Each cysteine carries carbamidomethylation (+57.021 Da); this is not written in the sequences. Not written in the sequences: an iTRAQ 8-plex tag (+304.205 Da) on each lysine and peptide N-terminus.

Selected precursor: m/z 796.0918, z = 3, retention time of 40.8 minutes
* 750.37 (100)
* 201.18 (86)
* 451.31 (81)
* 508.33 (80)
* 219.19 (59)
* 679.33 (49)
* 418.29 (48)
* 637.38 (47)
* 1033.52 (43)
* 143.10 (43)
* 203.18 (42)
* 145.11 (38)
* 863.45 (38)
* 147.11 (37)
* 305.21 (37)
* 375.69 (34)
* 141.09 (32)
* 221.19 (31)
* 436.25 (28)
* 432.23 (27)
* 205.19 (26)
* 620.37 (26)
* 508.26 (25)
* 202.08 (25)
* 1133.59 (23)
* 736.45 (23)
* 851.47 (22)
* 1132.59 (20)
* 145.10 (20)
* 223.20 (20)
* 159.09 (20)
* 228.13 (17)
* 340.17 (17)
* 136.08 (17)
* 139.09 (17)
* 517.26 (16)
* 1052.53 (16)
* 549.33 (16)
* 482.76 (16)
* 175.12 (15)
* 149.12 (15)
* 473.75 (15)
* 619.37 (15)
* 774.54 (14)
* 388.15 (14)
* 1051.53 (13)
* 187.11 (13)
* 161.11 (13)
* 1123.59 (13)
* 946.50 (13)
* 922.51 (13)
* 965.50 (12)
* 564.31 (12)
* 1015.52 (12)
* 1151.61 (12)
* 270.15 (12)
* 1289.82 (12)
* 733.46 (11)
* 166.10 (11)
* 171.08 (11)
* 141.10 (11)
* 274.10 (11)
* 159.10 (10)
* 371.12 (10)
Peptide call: MQDAITSVINSADVQ[+0.9840]GK
Est. probability: 0.99
Elemental formula: C87[13C]14H172N26[15N]2O35S; Calculated mass: 2385.2671 Da; Mass error: -5.7 ppm; Intensity explained: 42%; Protein match: Allophycocyanin beta subunit (apcB, B0JRU8); Protein positions: 1-17; Species: Microcystis aeruginosa; Neutral mass: 2385.254 Da
Ion assignments:
* 750.37 = b4
* 451.31 = y1
* 508.33 = y2
* 679.33 = b3
* 637.38 = y3
* 1033.52 = b7-H2O
* 863.45 = b5
* 305.21 = cleaved tag
* 436.25 = b1
* 1133.59 = b8-H2O 13C
* 736.45 = y4
* 851.47 = y5
* 1132.59 = b8-H2O
* 1052.53 = b7 13C
* 619.37 = y3-H2O
* 388.15 = internal NSAD
* 1051.53 = b7
* 946.50 = b6-H2O
* 922.51 = y6
* 564.31 = b2
* 274.10 = internal SAD

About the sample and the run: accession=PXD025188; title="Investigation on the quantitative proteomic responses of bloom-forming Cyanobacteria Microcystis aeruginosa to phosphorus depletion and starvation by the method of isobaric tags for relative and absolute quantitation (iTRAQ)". Sample organism: Microcystis aeruginosa. Sample conditions: strain: FACHB-905; material: cells; medium: BG-11 with varied phosphorus; time: 7 days; mixed conditions: phosphorus 5.4 mg/L (2 replicates), 0.054 mg/L (3 replicates), 0 mg/L (3 replicates); fraction: SCX fraction 5. The peptides come from proteins digested with trypsin. Peptides were fragmented with HCD and the spectra were recorded on Q Exactive HF.